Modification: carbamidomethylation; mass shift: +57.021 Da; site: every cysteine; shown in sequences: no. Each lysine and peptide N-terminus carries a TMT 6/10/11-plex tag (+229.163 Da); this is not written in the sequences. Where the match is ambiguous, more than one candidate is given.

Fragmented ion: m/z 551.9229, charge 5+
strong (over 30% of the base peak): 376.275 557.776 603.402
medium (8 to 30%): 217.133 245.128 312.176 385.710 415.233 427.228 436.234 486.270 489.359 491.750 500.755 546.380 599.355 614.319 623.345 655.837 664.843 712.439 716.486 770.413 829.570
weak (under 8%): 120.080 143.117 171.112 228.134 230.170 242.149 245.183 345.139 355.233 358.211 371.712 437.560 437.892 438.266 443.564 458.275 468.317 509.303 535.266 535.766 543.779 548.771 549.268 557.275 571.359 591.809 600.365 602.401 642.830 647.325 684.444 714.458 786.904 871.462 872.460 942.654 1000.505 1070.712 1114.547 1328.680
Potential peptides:
- AHANFTENLTPFLGALLIGGLK - 99%
Elemental formula: C123[13C]8H209N29[15N]2O33; Calculated mass: 2754.5838 Da; Error: -2.1 ppm; Bonds covered: 18 of 21; Protein: Glutathione S-transferase-like protein (CTHT_0066360, G0SGH6); Position in protein: 68-89; Species: Chaetomium thermophilum
Fragment annotation: 120.080 [Imm-F] | 143.117 [int(LG-CO)] | 171.112 [int(LG)] | 217.133 [int(PF-CO)] | 228.134 [int(NL)] | 230.170 [whole tag] | 242.149 [int(LGA)] | 245.128 [int(PF)] | 245.183 [y2++] | 312.176 [b4++] | 345.139 [int(TEN)] | 355.233 [int(LGAL)] | 358.211 [int(PFL)] | 376.275 [y1+] | 385.710 [b5++] | 415.233 [int(PFLG)] | 427.228 [b6-H2O++] | 436.234 [b6++] | 438.266 [b2+] | 486.270 [int(PFLGA)] | 489.359 [y2+] | 491.750 [b7-H2O++] | 500.755 [b7++] | 509.303 [b3+] | 546.380 [y3+] | 548.771 [b8-H2O++] | 549.268 [b8-NH3++] | 557.776 [b8++] | 599.355 [int(PFLGAL)] | 603.402 [y4+] | 614.319 [b9++] | 623.345 [b4+] | 655.837 [b10-H2O++] | 664.843 [b10++] | 714.458 [y12++] | 716.486 [y5+] | 770.413 [b5+] | 786.904 [b12++] | 829.570 [y6+] | 871.462 [b6+] | 942.654 [y7+] | 1000.505 [b7+] | 1070.712 [y9+] | 1114.547 [b8+] | 1328.680 [b10+]

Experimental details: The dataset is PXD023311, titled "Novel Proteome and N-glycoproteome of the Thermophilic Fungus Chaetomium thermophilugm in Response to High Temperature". Sample: Thermochaetoides thermophila. Protease for the digest: trypsin. The mass spectrometer used was Q Exactive Plus, with HCD as the fragmentation method.